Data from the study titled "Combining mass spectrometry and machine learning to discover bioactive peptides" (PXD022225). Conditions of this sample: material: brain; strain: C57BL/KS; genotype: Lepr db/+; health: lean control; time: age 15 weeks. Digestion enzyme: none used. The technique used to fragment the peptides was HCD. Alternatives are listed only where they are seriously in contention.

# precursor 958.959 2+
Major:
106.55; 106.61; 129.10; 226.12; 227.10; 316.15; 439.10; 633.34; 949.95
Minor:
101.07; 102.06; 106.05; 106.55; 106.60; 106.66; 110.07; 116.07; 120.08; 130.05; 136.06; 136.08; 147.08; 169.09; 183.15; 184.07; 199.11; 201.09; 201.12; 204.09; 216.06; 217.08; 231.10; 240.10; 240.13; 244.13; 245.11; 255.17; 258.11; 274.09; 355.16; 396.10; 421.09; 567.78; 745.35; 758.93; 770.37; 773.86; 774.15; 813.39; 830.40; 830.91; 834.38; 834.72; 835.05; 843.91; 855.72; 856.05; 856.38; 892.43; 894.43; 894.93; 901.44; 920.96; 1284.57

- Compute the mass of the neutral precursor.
  Neutral mass: 1915.903 Da; formula: (m/z − 1.00728) × 2.

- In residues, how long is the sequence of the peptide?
  Its length is 16 residues.

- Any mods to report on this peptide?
  No, none to report.

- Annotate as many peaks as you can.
  * 231.10 = y2+
* 633.34 = y5+
* 567.78 = y9++
* 745.35 = y12++
* 773.86 = y13++
* 830.40 = y14++
* 894.43 = y15++
* 258.11 = b2+
* 1284.57 = b11+
* 770.37 = b13++
* 843.91 = b14++
* 892.43 = b15++
* 240.10 = b2-H2O+
* 102.06 = a1+
* 949.95 = prec-H2O++
* 101.07 = imm. Q
* 120.08 = imm. F
* 830.91 = y14++ 13C
* 894.93 = y15++ 13C

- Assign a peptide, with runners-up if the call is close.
  EQLGPEESREEVRFPD, very strong

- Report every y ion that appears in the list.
  y2, y5, y9, y12, y13, y14 and y15.

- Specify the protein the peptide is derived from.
  Secretogranin-1 (Chgb, P16014), residues 486 to 501.

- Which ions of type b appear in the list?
  b2, b11, b13, b14 and b15.

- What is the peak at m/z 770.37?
  m/z 770.37 is assigned as b13++, that is, the first 13 residues (EQLGPEESREEVR), charge 2+.